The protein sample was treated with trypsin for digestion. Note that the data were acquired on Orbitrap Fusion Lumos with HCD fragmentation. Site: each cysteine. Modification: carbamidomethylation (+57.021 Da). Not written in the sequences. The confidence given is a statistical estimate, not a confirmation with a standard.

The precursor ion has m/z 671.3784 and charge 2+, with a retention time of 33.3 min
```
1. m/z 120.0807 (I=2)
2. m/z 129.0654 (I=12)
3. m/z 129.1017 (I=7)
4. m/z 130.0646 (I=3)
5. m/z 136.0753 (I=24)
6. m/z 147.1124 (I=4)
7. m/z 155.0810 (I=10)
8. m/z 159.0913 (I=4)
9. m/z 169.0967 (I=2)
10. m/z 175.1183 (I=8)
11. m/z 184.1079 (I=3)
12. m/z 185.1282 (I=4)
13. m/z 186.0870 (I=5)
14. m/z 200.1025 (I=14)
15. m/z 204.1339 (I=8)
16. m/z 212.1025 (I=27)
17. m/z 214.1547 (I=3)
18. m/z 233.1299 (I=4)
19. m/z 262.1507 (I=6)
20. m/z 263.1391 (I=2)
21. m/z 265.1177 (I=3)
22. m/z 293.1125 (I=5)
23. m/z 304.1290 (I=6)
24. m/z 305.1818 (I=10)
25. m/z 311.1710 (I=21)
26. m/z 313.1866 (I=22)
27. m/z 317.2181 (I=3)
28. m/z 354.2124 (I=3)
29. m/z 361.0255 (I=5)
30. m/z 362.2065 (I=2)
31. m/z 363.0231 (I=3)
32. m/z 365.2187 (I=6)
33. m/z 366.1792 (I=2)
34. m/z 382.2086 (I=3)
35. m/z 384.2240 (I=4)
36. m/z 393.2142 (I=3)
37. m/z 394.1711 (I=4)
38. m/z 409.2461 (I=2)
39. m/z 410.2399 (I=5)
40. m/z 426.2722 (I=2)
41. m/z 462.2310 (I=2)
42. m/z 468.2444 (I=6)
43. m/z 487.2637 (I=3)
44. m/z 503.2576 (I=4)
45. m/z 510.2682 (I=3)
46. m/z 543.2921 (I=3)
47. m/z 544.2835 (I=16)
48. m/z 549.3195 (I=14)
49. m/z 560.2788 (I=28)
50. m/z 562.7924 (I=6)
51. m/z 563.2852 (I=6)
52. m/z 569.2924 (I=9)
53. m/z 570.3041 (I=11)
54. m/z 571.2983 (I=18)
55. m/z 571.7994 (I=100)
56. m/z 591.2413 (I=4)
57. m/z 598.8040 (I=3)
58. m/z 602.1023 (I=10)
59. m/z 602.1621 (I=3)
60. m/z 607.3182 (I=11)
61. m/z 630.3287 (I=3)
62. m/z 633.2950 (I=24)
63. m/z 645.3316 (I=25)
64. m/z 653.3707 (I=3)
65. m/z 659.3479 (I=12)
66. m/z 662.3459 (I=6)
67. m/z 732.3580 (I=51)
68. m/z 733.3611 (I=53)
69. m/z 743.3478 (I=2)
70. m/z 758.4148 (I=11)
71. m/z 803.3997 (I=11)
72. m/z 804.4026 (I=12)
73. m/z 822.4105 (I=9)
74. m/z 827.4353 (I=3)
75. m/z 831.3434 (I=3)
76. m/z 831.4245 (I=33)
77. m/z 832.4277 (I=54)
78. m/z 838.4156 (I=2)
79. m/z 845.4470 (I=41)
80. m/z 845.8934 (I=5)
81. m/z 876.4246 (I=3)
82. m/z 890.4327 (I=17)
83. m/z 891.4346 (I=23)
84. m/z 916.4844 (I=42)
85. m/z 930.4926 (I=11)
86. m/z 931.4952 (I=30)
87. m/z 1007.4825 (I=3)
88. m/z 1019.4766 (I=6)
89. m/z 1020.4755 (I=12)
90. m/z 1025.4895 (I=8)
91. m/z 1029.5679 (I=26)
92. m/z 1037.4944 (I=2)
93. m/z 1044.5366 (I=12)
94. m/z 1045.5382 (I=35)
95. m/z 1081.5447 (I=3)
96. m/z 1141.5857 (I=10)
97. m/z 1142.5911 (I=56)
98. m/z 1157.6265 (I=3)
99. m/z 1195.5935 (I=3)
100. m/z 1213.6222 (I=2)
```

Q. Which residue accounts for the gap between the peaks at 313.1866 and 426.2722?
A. For a gap of 113.0856, the match is leucine or isoleucine (L/I), with residue mass 113.0841.

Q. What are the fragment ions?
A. y1 = 175.1183, y2 = 262.1507, y4 = 487.2637, y5 = 544.2835, y6 = 645.3316, y7 = 758.4148, y8 = 845.4470, y9 = 916.4844, y10 = 1029.5679, y11 = 1157.6265, b2 = 185.1282, b3 = 313.1866, b4 = 426.2722, y8-H2O = 827.4353, b4-NH3 = 409.2461

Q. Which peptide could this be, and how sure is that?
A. IAQLASITGPQSR (high, 99%)
Further peaks fit a co-eluting peptide: GAAPNVVYTYTGK, 2+, precursor 670.85. Ions: b2 = 129.0654, y1 = 147.1124, b3 = 200.1025, y2 = 204.1339, y3 = 305.1818, y4 = 468.2444, b6 = 510.2682, y5 = 569.2924, y6 = 732.3580, y7 = 831.4245, y8 = 930.4926, y9 = 1044.5366, y10 = 1141.5857